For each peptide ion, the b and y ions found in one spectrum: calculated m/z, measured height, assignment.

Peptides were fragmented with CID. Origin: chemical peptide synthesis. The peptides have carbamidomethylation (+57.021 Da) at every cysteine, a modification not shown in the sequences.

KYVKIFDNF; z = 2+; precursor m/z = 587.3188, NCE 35
166.086(1) y1
260.168(1) b4++
280.129(16) y2
292.166(8) b2
390.244(1) b6++
391.234(24) b3
392.205(4) y6++
395.156(7) y3
441.740(2) y7++
447.758(7) b7++
504.779(22) b8++
519.329(17) b4
542.225(19) y4
632.413(33) b5
655.309(9) y5
779.481(20) b6
783.404(27) y6
882.472(52) y7
894.508(36) b7
1008.551(6) b8
1045.535(100) y8

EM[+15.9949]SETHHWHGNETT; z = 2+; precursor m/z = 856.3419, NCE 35
277.085(1) b2
350.156(1) y3
364.117(1) b3
464.199(1) y4
493.160(3) b4
521.220(15) y5
559.742(4) y9++
594.208(2) b5
596.235(19) b9++
610.266(6) y10++
624.746(6) b10++
658.279(100) y6
674.787(12) y11++
681.768(28) b11++
718.303(31) y12++
731.266(29) b6
746.289(83) b12++
791.821(36) y13++
796.813(96) b13++
844.358(68) y7
868.325(25) b7
981.417(79) y8
1054.405(44) b8
1118.476(44) y9
1191.464(84) b9
1219.524(30) y10
1248.485(13) b10
1348.567(4) y11
1362.528(4) b11
1435.599(9) y12
1491.571(1) b12
1582.634(1) y13

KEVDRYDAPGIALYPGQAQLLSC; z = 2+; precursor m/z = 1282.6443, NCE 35
357.213(1) b3
472.240(1) b4
622.817(1) b11++
628.341(3) b5
714.878(1) b13++
791.405(3) b6
844.936(1) b15++
876.424(1) y8
906.432(62) b7
937.476(1) b17++
973.477(99) y9
977.469(42) b8
1037.024(3) b19++
1047.028(1) y19++
1074.521(2) b9
1093.566(6) b20++
1104.541(1) y20++
1131.543(4) b10
1136.541(36) y10
1150.108(13) b21++
1218.597(1) y22++
1244.627(21) b11
1249.625(3) y11
1315.664(16) b12
1320.662(7) y12
1428.748(40) b13
1433.746(1) y13
1490.767(2) y14
1587.820(1) y15
1591.812(100) b14
1658.857(25) y16
1688.864(2) b15
1745.886(2) b16
1773.884(1) y17
1873.944(5) b17
1936.947(1) y18
1944.981(4) b18

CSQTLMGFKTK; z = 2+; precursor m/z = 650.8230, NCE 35
248.070(21) b2
248.160(21) y2
290.676(1) y5++
356.197(3) y6++
376.129(36) b3
376.255(36) y3
463.262(5) y8++
477.176(18) b4
523.324(13) y4
527.246(19) b9++
527.292(19) y9++
570.808(21) y10++
577.770(11) b10++
580.345(86) y5
590.260(15) b5
711.386(100) y6
721.301(8) b6
778.322(5) b7
824.470(50) y7
925.391(70) b8
925.518(70) y8
1053.486(34) b9
1053.576(34) y9
1140.608(5) y10
1154.533(28) b10

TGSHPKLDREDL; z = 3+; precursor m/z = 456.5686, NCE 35
132.102(1) y1
159.076(6) b2
192.087(1) b4++
240.614(1) b5++
246.108(2) b3
247.129(1) y2
266.640(1) y4++
304.661(3) b6++
324.153(1) y5++
361.203(2) b7++
380.695(7) y6++
383.167(12) b4
418.717(1) b8++
444.743(28) y7++
480.220(1) b5
493.269(53) y8++
496.767(2) b9++
532.273(5) y4
561.799(24) y9++
605.315(76) y10++
608.315(3) b6
618.802(17) b11++
633.826(100) y11++
647.299(8) y5
721.399(1) b7
760.384(11) y6
836.426(1) b8
888.479(2) y7
985.531(7) y8
992.527(1) b9
1122.590(1) y9

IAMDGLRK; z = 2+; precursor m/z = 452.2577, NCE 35
147.113(12) y1
185.128(21) b2
237.163(1) y4++
303.214(2) y2
316.169(2) b3
360.197(63) y6++
395.716(100) y7++
416.298(14) y3
431.196(18) b4
473.319(34) y4
488.217(6) b5
588.346(28) y5
601.301(1) b6
719.387(57) y6
757.403(23) b7
790.424(38) y7

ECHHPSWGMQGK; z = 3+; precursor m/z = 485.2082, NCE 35
147.113(1) y1
204.134(2) y2
214.073(1) b3++
232.120(1) y4++
260.631(1) y5++
290.081(2) b2
331.129(1) b5++
332.193(2) y3
353.671(5) y6++
374.645(4) b6++
397.187(2) y7++
445.713(100) y8++
463.233(11) y4
467.685(34) b7++
496.196(1) b8++
514.243(7) y9++
520.255(28) y5
561.716(4) b9++
564.198(16) b4
582.772(29) y10++
625.745(2) b10++
654.256(12) b11++
661.251(1) b5
662.787(2) y11++
706.334(27) y6
748.283(1) b6
793.366(4) y7
890.419(6) y8
934.362(1) b7
991.384(1) b8
1122.424(1) b9

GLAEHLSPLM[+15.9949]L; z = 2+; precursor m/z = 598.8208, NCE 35
171.113(1) b2
242.150(1) b3
279.137(11) y2
311.171(1) b6++
371.193(1) b4
392.221(1) y3
403.214(1) b8++
459.756(3) b9++
489.274(62) y4
508.251(1) b5
513.768(3) y9++
533.273(100) b10++
570.310(1) y10++
576.306(9) y5
621.336(5) b6
689.390(1) y6
708.367(60) b7
805.420(1) b8
826.449(1) y7
918.504(18) b9
955.492(1) y8
1026.529(1) y9
1065.540(3) b10

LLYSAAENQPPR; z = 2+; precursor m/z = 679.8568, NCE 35
227.175(4) b2
272.172(4) y2
369.224(100) y3
390.239(5) b3
406.206(1) y7++
441.725(1) y8++
477.271(3) b4
485.241(1) y9++
497.283(13) y4
548.308(12) b5
566.773(49) y10++
611.326(18) y5
619.345(10) b6
623.315(2) y11++
740.369(24) y6
748.388(9) b7
811.406(39) y7
862.430(6) b8
882.443(12) y8
969.475(21) y9
990.489(75) b9
1087.542(3) b10
1132.538(10) y10
1184.595(1) b11
1245.622(1) y11

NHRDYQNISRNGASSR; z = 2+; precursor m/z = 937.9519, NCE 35
349.183(1) y3
408.210(5) b3
420.220(1) y4
477.242(5) y5
523.237(33) b4
531.276(1) y10++
591.284(7) y6
595.305(1) y11++
642.813(4) b10++
676.837(5) y12++
686.300(1) b5
699.835(1) b11++
734.350(8) y13++
747.386(3) y7
763.864(2) b13++
807.380(9) b14++
812.401(4) y14++
814.359(4) b6
834.418(4) y8
850.896(100) b15++
880.930(11) y15++
928.402(2) b7
947.502(1) y9
1041.486(2) b8
1061.545(1) y10
1128.518(1) b9
1189.603(1) y11
1284.619(2) b10
1352.667(32) y12
1398.662(6) b11
1455.684(1) b12
1467.693(8) y13
1526.721(1) b13
1700.785(1) b15

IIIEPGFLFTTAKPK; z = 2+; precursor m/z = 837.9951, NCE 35
244.166(2) y2
340.259(4) b3
372.261(2) y3
443.298(1) y4
453.276(1) y8++
469.302(9) b4
544.345(3) y5
555.321(1) y10++
566.355(1) b5
603.848(48) y11++
623.376(1) b6
645.393(6) y6
668.369(6) y12++
716.416(2) b13++
724.911(41) y13++
770.445(3) b7
781.453(5) y14++
792.461(10) y7
883.529(2) b8
905.545(8) y8
1030.597(2) b9
1052.614(2) y9
1109.635(4) y10
1131.645(1) b10
1206.688(100) y11
1232.693(1) b11
1303.730(3) b12
1335.731(12) y12
1431.825(4) b13
1448.815(10) y13
1528.877(1) b14
1561.899(1) y14

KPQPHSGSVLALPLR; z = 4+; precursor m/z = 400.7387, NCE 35
144.605(1) y2++
175.119(1) y1
193.132(21) y3++
226.137(1) b4++
226.155(1) b2
249.674(8) y4++
285.192(4) y5++
288.203(4) y2
294.666(1) b5++
306.831(1) b9+++
338.182(1) b6++
341.734(1) y6++
344.526(4) b10+++
354.214(1) b3
366.693(1) b7++
368.205(20) b11+++
383.896(1) y11+++
385.256(100) y3
391.268(3) y7++
405.900(12) b12+++
410.209(1) b8++
416.247(1) y12+++
434.784(1) y8++
438.251(1) b13+++
451.266(1) b4
458.933(1) y13+++
459.743(25) b9++
463.295(1) y9++
475.945(1) b14+++
491.284(1) y14+++
498.340(8) y4
516.285(20) b10++
569.377(10) y5
575.341(1) y11++
588.325(1) b5
608.346(15) b12++
623.867(1) y12++
682.461(1) y6
713.414(1) b14++
819.411(1) b8
918.479(1) b9